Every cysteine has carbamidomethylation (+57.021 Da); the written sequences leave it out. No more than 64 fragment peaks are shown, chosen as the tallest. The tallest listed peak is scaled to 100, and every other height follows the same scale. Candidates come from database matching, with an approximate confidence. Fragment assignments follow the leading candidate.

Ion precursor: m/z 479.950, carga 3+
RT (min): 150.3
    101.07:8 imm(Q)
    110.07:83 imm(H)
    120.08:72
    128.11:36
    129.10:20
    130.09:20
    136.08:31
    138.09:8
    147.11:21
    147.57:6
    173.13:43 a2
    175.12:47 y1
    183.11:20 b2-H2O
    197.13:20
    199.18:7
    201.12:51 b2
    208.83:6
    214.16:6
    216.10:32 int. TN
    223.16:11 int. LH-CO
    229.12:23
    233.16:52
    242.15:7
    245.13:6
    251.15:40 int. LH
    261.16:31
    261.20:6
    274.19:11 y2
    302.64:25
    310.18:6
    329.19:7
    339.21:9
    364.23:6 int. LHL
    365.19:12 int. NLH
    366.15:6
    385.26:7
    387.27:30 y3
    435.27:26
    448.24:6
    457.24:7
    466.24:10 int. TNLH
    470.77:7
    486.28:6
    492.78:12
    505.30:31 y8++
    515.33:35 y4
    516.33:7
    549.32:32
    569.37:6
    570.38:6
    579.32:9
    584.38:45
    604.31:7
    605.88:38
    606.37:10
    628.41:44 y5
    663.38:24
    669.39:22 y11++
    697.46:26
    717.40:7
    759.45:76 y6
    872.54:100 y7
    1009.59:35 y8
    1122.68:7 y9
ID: VTNLHLMLQLVR with an M+1 precursor
ID confidence: 90%
Elemental formula: C64H113N19O16S
Theoretical neutral mass: 1435.8333 Da
Intensity explained: 51%
Protein match: General vesicular transport factor p115 (USO1, O60763)
Residues: 277-288
Organism: Homo sapiens
Order taken from the database: none

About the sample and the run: The specimen is from Homo sapiens. Sample conditions: strain: OVISE; material: cultured cells; genotype: ARID1A mutant with tet-inducible wild-type ARID1A; treatment: doxycycline (ARID1A induction); dose: 1 µg/ml; time: 96 h; medium: RPMI 1640 with 10% fetal calf serum. The digest was prepared with trypsin. For these spectra the fragmentation method was HCD.